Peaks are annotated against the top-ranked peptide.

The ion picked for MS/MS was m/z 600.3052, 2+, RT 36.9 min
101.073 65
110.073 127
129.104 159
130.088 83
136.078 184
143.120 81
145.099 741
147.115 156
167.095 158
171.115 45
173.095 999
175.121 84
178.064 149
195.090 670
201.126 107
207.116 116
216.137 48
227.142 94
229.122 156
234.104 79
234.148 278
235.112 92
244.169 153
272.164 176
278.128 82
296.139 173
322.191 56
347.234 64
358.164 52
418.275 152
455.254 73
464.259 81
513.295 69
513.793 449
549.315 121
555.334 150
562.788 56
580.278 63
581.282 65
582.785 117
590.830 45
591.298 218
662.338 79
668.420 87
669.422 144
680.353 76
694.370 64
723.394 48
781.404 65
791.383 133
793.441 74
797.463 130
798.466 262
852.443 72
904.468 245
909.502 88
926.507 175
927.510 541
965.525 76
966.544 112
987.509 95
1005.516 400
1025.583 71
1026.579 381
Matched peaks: 175.121 -> y1 | 662.338 -> y5 | 791.383 -> y6 | 904.468 -> y7 | 1005.516 -> y8 | 195.090 -> b2 | 296.139 -> b3 | 987.509 -> y8-H2O | 562.788 -> y9-H2O^2+ | 278.128 -> b3-H2O | 167.095 -> a2 | 591.298 -> p-H2O^2+ | 110.073 -> imm H
Peptide call: GHTLEENMLR, almost certain, 99%
Chemical formula: C49H82N16O17S | Mass error: +16.2 ppm | Share of listed intensity explained: 24% | Bond coverage: 5 of 9 | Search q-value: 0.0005 | Protein: acetyl-CoA carboxytransferase (RAK27_06100, A0AAW9JSG3) | Protein positions: 68-77 | Taxon: Carnobacterium maltaromaticum | Precursor neutral mass: 1198.596 Da | Residues whose order the peaks leave open: G1-H2, E6-L9
Likely interfering peptide: TAVEELHAISK (2+), giving 147.115 -> y1 | 173.095 -> b2 | 234.148 -> y2 | 272.164 -> b3 | 347.234 -> y3 | 418.275 -> y4 | 555.334 -> y5 | 668.420 -> y6 | 797.463 -> y7 | 926.507 -> y8 | 1025.583 -> y9

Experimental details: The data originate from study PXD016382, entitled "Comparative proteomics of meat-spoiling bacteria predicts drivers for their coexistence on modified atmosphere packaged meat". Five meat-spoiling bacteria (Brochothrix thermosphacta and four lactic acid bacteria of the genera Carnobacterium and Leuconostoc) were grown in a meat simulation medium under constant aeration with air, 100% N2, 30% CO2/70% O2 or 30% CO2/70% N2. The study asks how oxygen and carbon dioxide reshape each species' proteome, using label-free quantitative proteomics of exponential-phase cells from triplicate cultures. Sample details: material: bacterial cells; medium: meat simulation medium; time: exponential growth phase. Peptides were generated by digestion with trypsin. Tandem mass spectra were obtained on Q Exactive HF-X by means of HCD fragmentation.